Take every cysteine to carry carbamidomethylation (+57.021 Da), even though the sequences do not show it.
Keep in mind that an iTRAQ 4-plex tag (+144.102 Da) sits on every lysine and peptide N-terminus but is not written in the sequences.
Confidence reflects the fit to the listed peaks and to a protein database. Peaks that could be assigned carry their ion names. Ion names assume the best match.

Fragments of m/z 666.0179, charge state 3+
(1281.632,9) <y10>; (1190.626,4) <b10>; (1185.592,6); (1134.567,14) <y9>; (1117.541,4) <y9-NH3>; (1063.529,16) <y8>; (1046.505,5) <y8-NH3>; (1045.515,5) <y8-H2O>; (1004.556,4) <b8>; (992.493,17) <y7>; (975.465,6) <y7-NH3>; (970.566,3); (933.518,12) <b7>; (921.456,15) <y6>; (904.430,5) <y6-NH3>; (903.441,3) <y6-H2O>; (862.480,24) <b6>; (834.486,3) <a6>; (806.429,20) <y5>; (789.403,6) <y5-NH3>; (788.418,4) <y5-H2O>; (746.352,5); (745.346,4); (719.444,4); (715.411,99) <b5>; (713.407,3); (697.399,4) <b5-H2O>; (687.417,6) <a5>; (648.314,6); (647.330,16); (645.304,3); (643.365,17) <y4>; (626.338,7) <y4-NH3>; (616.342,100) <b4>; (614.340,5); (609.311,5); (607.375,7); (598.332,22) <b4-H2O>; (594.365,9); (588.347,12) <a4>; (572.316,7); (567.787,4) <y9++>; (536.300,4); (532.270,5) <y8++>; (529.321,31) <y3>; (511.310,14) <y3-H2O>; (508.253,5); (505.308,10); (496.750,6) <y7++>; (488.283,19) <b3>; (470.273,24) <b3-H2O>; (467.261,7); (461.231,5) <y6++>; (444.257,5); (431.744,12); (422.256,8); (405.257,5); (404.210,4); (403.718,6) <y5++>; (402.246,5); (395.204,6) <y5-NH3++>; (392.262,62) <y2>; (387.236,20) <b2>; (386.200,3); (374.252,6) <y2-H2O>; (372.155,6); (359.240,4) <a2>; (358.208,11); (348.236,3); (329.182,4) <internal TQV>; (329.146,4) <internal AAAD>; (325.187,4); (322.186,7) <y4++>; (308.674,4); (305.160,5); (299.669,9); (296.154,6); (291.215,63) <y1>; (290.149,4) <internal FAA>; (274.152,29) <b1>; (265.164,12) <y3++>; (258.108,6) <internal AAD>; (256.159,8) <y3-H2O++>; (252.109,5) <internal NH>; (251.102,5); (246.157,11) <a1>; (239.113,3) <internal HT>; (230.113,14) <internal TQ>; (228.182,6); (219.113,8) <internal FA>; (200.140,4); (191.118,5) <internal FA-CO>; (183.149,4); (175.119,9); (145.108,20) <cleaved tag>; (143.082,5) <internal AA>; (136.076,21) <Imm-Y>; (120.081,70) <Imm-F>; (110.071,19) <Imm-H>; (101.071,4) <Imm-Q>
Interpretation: EITQVFAAADYNHTK (99%)
PTMs: only the fixed ones
Monoisotopic mass: 1995.0305 Da
Explained intensity: 81%
Backbone bonds with an ion: 14 of 14
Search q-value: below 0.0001
Measured neutral mass: 1995.032 Da
Order not fixed by the main ion series: none

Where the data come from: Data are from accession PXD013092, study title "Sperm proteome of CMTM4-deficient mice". Sample: Mus musculus. Digestion was done with trypsin. Instrument used: Q Exactive.